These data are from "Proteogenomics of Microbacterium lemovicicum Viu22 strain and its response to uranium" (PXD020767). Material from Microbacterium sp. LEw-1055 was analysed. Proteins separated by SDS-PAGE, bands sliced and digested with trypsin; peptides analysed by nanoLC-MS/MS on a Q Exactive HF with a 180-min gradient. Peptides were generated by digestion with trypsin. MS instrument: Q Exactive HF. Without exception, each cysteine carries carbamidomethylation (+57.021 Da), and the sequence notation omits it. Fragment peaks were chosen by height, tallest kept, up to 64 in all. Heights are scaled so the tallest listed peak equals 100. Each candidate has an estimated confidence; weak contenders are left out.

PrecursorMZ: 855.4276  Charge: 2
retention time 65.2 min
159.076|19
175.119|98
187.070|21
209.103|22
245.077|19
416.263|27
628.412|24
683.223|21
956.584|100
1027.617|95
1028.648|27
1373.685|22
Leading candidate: DAEDDHATQVVLGIAR
How sure: 90%
Mods: none | Precursor mass error: +1.5 ppm | Share of listed intensity explained: 90% | Backbone bonds with an ion: 6 of 15 | Observed mass: 1708.841 Da | Order taken from the database: D1-A2, E3-H6, T8-V10, V11-L12, G13-A15
Fragment annotation:
- a2, 159.076
- y1, 175.119
- b2, 187.070
- int. HA, 209.103
- int. ED, 245.077
- y4, 416.263
- y6, 628.412
- b6, 683.223
- y9, 956.584
- y10, 1027.617